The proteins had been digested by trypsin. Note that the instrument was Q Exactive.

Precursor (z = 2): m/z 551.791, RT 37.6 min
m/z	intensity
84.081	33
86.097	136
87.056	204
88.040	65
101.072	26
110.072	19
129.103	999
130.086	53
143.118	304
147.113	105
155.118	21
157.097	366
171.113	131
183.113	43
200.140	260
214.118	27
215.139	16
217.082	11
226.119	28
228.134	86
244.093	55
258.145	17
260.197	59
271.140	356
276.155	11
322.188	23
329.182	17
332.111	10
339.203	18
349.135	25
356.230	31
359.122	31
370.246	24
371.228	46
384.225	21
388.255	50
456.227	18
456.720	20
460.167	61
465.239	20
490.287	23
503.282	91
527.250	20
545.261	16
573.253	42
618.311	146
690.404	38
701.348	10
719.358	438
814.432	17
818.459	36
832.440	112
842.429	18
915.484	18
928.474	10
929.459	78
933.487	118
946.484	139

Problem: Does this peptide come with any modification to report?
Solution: The answer is no.

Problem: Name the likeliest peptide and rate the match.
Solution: GVNLTDDQLK
Confidence: 0.99

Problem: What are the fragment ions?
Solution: 147.113 = y1, 260.197 = y2, 388.255 = y3, 503.282 = y4, 618.311 = y5, 719.358 = y6, 832.440 = y7, 946.484 = y8, 157.097 = b2, 271.140 = b3, 384.225 = b4, 130.086 = y1-NH3, 370.246 = y3-H2O, 371.228 = y3-NH3, 701.348 = y6-H2O, 814.432 = y7-H2O, 928.474 = y8-H2O, 929.459 = y8-NH3, 129.103 = a2, 356.230 = a4, 200.140 = internal NL-CO, 214.118 = internal VN, 215.139 = internal LT, 217.082 = internal TD, 228.134 = internal NL, 244.093 = internal DQ, 329.182 = internal NLT, 332.111 = internal TDD, 359.122 = internal DDQ, 460.167 = internal TDDQ, 84.081 = imm(K-NH3), 86.097 = imm(L/I), 87.056 = imm(N), 88.040 = imm(D), 101.072 = imm(Q)
Looks chimeric with: AVDGASLTIEK [z=2] - 171.113 = b2, 276.155 = y2, 490.287 = y4, 690.404 = y6, 818.459 = y8, 933.487 = y9